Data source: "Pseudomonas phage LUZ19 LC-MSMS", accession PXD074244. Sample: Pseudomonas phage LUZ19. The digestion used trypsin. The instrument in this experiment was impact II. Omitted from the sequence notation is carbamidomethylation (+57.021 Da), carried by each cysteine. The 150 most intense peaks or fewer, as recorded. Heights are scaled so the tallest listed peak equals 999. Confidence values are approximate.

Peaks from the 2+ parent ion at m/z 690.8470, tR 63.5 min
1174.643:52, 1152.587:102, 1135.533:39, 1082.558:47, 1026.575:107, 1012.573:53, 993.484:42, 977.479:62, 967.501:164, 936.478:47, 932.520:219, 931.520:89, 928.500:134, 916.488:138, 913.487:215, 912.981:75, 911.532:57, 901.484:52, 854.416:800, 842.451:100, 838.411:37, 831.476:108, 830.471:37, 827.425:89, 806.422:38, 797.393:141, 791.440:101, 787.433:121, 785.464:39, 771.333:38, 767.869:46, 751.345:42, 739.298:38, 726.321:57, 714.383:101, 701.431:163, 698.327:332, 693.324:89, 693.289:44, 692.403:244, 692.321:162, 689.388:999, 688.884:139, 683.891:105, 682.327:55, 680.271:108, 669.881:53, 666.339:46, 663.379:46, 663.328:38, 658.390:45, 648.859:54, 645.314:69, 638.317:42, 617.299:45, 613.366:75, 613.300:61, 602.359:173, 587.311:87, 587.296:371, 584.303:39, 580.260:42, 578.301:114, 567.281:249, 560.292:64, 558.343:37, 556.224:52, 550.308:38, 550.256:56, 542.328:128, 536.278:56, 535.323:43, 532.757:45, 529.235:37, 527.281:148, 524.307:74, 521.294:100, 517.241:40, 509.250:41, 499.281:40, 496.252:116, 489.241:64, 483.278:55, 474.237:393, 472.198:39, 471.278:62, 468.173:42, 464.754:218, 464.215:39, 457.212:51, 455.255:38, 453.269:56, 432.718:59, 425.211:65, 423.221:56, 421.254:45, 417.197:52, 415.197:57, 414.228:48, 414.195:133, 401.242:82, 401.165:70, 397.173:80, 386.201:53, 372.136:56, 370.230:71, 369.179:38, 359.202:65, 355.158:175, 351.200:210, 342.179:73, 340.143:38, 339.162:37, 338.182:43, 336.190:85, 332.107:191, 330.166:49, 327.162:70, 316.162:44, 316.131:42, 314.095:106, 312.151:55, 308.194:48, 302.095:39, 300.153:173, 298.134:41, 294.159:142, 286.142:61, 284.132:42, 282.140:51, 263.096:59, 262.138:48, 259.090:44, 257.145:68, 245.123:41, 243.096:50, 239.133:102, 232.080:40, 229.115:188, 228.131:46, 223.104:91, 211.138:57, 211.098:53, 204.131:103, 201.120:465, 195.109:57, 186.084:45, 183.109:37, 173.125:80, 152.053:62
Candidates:
1. DIANLGVMAASYR (prob. 0.99)
Elemental formula: C59H97N17O19S
Mass error: -5.3 ppm
Intensity explained: 25%
Bond coverage: 10 of 12
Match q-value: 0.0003
Source protein: Internal virion protein (gp35, A9J7C2)
Location: 50-62
Taxon: Pseudomonas phage
Observed mass: 1379.679 Da
Order not fixed by the main ion series: D1-I2, Y12-R13
Fragment assignments:
- y8, 854.42
- a2, 201.12
- y6, 698.33
- y5, 567.28
- b2, 229.12
- b3, 300.15
- y9, 967.50
- b5, 527.28
- y7, 797.39
- b4, 414.20
- y4, 496.25
- y11, 1152.59
- b4-NH3, 397.17
- y3, 425.21
- b4 isotope, 415.20
- y5-NH3, 550.26
- prec-NH3²⁺, 682.33
- a4, 386.20
- b3-H2O, 282.14
- b7-NH3, 666.34
- y10-NH3²⁺, 532.76
- y2, 338.18
- b6, 584.30
- y11-NH3, 1135.53